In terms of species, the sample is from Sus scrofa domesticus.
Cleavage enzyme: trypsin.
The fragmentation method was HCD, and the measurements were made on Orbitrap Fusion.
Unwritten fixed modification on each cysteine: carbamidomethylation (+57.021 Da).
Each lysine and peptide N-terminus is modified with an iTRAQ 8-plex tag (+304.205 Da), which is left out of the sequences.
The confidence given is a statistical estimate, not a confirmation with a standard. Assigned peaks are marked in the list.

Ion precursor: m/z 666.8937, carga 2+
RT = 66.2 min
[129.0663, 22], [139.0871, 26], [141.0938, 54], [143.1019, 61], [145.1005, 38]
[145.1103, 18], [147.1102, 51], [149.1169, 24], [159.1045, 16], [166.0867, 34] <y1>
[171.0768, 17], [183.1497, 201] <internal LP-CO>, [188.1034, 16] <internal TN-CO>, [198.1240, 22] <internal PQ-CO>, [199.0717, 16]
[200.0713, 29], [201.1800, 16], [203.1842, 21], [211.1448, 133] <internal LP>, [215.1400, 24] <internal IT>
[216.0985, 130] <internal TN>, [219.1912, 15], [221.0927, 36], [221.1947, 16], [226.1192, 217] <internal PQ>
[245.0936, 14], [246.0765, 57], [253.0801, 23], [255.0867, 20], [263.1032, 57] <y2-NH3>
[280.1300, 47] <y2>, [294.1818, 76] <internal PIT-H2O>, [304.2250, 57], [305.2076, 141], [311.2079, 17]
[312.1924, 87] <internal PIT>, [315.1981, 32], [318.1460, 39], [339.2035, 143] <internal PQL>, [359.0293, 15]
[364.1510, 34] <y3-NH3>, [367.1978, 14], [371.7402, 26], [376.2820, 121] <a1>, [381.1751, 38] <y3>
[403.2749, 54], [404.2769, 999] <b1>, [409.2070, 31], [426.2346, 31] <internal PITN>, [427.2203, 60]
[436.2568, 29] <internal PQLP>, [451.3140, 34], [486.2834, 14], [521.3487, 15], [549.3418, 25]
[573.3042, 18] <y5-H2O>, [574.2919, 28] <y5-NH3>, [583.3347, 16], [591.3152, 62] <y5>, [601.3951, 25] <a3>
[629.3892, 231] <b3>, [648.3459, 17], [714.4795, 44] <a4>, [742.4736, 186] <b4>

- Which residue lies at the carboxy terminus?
  Phenylalanine (F)

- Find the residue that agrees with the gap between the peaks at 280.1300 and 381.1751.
  A gap of 101.0451 fits threonine (T), residue mass 101.0477.

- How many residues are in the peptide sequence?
  Residue count: 9.

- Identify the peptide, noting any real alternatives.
  VPQLPITNF
Match confidence: 0.99

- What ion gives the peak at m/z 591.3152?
  m/z 591.3152 = y5; the last 5 residues (PITNF), charge 1+.

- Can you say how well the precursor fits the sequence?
  theoretical_mz=666.8951; error=-2.1 ppm.

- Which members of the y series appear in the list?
  y1, y2, y3 and y5.